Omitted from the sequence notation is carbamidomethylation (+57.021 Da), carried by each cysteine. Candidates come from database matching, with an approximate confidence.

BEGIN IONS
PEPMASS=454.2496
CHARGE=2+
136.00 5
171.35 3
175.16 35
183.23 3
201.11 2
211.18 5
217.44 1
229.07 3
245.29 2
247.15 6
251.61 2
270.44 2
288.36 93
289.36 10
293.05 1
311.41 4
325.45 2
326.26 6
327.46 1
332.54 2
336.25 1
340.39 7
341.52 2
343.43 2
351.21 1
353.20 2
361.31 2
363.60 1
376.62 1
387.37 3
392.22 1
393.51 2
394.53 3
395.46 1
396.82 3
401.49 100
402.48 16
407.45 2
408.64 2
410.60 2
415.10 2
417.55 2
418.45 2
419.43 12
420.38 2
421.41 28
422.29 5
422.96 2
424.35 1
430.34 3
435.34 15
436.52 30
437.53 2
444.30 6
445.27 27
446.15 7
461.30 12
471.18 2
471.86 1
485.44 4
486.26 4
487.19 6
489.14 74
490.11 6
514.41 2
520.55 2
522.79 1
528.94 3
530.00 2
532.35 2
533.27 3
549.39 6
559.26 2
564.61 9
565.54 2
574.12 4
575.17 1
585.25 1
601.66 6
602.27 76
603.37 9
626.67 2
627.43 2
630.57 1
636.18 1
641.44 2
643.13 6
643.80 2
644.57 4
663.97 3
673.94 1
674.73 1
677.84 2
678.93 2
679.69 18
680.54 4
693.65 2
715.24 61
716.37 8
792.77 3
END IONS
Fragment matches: 175.16 (y1), 211.18 (b2-H2O), 270.44 (y2-H2O), 288.36 (y2), 326.26 (b3-H2O), 401.49 (y3), 402.48 (y3 13C), 445.27 (p-H2O^2+), 564.61 (y4), 565.54 (y4 13C), 679.69 (y5), 680.54 (y5 13C)
Suggested sequence: EVDYLLR
Match probability: 0.70
Could also be: n/a
Neutral mass: 906.485 Da

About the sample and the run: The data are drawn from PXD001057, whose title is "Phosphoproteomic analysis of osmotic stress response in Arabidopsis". Origin (species): Arabidopsis thaliana. Experimental condition: strain: Columbia-0; genotype: wild type; time: 10 d growth, 5 min treatment; medium: modified Murashige and Skoog liquid medium with 1% sucrose; extract: soluble fraction, phosphopeptides enriched by TiO2; fraction: SCX fraction 8. The instrument in this experiment was LTQ Orbitrap. Fragment tolerance: 0.5 m/z.